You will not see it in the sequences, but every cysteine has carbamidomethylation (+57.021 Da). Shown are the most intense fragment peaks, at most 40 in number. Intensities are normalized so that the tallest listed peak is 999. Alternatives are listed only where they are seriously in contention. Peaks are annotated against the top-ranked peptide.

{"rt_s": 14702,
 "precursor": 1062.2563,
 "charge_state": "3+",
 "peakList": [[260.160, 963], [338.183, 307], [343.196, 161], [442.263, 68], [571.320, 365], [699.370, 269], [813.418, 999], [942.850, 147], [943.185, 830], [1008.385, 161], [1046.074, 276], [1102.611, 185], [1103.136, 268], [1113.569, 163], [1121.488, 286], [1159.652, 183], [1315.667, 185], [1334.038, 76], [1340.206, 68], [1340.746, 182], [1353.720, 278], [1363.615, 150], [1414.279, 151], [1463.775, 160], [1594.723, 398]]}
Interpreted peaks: 260.160 is y2, 343.196 is b4, 442.263 is b5, 699.370 is b7, 1046.074 is b20++, 1102.611 is b21++, 1353.720 is b13
Sequence: ATAVVQEVAQKEVGKPVIDQLLFTNFVLQ
Probability correct: 0.90
PTMs: none; Molecular formula: C146H238N36O43; Precursor error: -2.3 ppm; Share of listed intensity explained: 30%; Bonds covered: 7 of 28; Order not fixed by the main ion series: A1-V4, Q6-E7, V8-V13, G14-Q20, L22-V27, L28-Q29

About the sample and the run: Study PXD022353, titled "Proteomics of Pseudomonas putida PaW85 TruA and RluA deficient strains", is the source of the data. In terms of species, the sample is from Pseudomonas putida KT2440. Recorded for this sample: strain: PaW85 (KT2440 isogenic); material: whole cells; genotype: rluA deletion; medium: M9 glucose + casamino acids; time: mid-log phase. Enzyme used for proteolysis: trypsin. Tandem mass spectra were obtained on LTQ Orbitrap XL.